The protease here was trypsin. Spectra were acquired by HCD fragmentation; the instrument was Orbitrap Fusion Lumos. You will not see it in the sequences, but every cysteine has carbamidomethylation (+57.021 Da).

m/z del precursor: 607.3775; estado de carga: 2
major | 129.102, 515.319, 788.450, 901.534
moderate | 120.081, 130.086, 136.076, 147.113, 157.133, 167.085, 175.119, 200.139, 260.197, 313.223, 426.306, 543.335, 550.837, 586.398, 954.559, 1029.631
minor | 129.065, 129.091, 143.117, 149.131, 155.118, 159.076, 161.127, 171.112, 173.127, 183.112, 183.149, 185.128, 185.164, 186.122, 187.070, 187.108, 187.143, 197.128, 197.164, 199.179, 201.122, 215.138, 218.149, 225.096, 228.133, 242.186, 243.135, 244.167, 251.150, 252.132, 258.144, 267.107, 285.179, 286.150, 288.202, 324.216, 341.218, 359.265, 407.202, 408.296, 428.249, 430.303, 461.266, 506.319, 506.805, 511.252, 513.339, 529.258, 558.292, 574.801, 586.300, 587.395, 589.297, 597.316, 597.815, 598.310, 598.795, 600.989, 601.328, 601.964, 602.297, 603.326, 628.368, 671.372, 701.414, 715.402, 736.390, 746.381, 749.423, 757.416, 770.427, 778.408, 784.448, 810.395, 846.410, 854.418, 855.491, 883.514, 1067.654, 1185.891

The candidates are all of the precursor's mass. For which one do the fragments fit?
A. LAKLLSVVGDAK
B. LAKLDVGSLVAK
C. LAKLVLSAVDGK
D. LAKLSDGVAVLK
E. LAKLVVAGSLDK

Answer: D
Matched b and y ion counts: 11 for A, 13 for B, 10 for C, 20 for D and 10 for E.

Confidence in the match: confident
Annotated peaks: 129.102 (y1-H2O), 788.450 (y8), 901.534 (y9), 515.319 (y10(2+)), 426.306 (b4), 147.113 (y1), 550.837 (y11(2+)), 260.197 (y2), 313.223 (b3), 200.139 (internal AK), 1029.631 (y10), 157.133 (a2), 130.086 (y1-NH3), 954.559 (b10), 408.296 (b4-H2O), 701.414 (y7), 185.128 (b2), 143.117 (internal VA-CO), 855.491 (b9), 173.127 (internal LS-CO), 506.805 (y10-NH3(2+)), 628.368 (b6), 201.122 (internal LS), 359.265 (y3), 1067.654 (b11), 430.303 (y4), 784.448 (b8), 171.112 (internal VA), 242.186 (y2-H2O), 228.133 (internal GVA), 513.339 (b5), 183.112 (internal LS-H2O), 428.249 (b9(2+))